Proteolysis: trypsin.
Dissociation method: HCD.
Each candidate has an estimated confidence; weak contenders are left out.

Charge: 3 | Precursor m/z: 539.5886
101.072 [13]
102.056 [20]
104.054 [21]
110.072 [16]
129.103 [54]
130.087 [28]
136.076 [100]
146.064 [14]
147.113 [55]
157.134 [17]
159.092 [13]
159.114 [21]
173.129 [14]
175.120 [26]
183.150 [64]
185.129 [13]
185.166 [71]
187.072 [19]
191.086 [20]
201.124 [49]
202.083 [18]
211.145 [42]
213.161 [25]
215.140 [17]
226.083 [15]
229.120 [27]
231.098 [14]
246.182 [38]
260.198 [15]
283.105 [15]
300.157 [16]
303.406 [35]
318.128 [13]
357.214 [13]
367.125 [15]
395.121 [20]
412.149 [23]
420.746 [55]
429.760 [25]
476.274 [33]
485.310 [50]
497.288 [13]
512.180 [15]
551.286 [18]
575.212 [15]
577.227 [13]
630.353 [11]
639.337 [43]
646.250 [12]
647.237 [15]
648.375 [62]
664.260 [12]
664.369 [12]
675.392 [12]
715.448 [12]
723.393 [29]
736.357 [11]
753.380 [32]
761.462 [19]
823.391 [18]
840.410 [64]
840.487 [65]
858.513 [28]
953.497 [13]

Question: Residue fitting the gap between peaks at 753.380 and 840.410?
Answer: The distance between the peaks is 87.030, which fits the residue mass of serine (S), 87.032.

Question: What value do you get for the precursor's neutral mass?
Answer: With 1.00728 as the proton mass, (m/z − 1.00728) × 3 = 1615.744 Da.

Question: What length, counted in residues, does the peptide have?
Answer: The peptide is 14 residues long.

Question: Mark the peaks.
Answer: 102.06 = a1 | 129.10 = y1-H2O | 130.09 = y1-NH3 | 136.08 = imm. Y | 147.11 = y1 | 226.08 = b2-H2O | 246.18 = y2 | 283.11 = b3-H2O | 357.21 = y3-H2O | 412.15 = b4-H2O | 476.27 = y4 | 575.21 = b5-H2O | 639.34 = y5 | 646.25 = b6-H2O | 647.24 = b6-NH3 | 664.26 = b6 | 736.36 = y6-NH3 | 753.38 = y6 | 823.39 = y7-NH3 | 840.41 = y7 | 953.50 = y8

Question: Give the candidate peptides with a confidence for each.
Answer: ENGEYALSNYTEVK, probability 0.99
Likely interfering peptide: MSPIYPQLK/2 at m/z 538.80, with 260.20 = y2 | 485.31 = y4 | 648.38 = y5 | 761.46 = y6 | 858.51 = y7